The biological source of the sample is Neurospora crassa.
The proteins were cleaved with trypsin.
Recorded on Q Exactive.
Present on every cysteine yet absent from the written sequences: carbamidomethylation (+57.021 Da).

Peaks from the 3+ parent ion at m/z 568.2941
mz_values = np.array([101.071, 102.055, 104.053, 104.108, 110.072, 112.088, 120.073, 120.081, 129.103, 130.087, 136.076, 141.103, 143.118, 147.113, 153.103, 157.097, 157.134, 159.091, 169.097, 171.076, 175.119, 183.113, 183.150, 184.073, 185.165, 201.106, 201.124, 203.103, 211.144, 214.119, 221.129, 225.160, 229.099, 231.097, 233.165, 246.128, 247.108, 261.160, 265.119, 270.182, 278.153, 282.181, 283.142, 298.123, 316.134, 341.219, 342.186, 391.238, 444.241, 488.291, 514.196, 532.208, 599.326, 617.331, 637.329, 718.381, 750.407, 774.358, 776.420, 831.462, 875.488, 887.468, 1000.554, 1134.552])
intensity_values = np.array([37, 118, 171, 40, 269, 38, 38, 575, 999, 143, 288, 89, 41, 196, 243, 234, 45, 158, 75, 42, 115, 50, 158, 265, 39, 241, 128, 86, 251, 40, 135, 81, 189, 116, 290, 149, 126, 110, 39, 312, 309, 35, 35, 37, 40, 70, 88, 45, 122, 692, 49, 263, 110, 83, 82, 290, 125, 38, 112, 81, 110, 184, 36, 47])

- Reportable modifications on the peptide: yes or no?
  No.

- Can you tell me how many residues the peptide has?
  Number of residues: 16.

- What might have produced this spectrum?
  GVLAPMSTDITEPLMK (very strong)

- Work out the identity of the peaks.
  - y1, 147.11
- y2, 278.15
- y3, 391.24
- y4, 488.29
- y5, 617.33
- y6, 718.38
- y7, 831.46
- b2, 157.10
- b3, 270.18
- b4, 341.22
- y1-NH3, 130.09
- y5-H2O, 599.33
- a2, 129.10
- internal LAP, 282.18
- internal PMS-H2O, 298.12
- internal PMS, 316.13
- internal PLM, 342.19
- internal PMSTD, 532.21
- immonium E, 102.06
- immonium M, 104.05

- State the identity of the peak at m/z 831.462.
  m/z 831.462 represents y7, namely the last 7 residues (ITEPLMK), charge 1+.

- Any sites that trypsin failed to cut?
  None.

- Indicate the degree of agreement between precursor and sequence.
  The error is -4.5 ppm, given a calculated m/z of 568.2967.